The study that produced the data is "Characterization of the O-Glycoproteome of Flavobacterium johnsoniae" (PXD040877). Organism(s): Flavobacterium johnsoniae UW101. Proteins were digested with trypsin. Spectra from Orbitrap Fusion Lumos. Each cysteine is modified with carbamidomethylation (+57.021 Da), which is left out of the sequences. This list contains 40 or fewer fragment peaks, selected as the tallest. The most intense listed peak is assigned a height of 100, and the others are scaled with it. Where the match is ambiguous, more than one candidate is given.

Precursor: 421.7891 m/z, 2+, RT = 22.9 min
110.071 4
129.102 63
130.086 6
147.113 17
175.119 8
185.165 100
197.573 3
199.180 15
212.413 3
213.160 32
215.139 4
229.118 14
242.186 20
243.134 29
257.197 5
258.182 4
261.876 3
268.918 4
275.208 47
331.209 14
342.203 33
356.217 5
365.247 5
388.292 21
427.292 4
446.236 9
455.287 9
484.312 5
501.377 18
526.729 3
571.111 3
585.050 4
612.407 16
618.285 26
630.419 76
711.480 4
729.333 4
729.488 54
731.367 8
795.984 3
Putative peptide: LLDIIKK
Certainty: 45%
Other contenders: LLDLLKK (45%)
Mass alone cannot separate the I and L versions.
Peak annotations (best match):
y1 +K	147.113
y2 +K	275.208
y3 +I	388.292
y4 +I	501.377
y6 +LD	729.488
y6²⁺	365.247
b3 +LLD	342.203
b4 +I	455.287
y1-H2O	129.102
y1-NH3	130.086
y2-H2O	257.197
y2-NH3	258.182
y6-H2O	711.480
a2	199.180
a4	427.292
Probably co-isolated: IIGDDGVR (2+, m/z 422.73): y1 175.119, y3 331.209, y4 446.236, y6 618.285, y7 731.367